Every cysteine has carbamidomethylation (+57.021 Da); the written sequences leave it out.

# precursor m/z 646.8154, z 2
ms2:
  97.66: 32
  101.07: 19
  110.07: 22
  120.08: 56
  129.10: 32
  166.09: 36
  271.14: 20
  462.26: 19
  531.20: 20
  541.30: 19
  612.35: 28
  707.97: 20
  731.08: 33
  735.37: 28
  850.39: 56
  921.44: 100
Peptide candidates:
1. EK[GG]ADWSSLSR (0.90)
PTMs: a diglycine remnant of ubiquitin on K2; Chemical formula: C54H85N17O20; Monoisotopic mass: 1291.6157 Da; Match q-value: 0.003; From protein: Cytochrome c oxidase subunit 4 isoform 1, mitochondrial (Cox4i1, P19783); Protein positions: 66-75; Taxon: Mus musculus; Precursor neutral mass: 1291.616 Da; Residues the ladder does not order: E1-K2, W5-S6, S7-R10
Assigned peaks: y8 921.44; y7 850.39; y6 735.37; y4 462.26

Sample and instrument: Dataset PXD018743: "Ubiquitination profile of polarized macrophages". The sample material stems from Mus musculus. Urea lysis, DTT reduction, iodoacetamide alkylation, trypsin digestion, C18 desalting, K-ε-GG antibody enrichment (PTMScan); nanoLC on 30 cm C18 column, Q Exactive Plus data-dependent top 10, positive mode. Protease for the digest: trypsin. Fragmentation = HCD.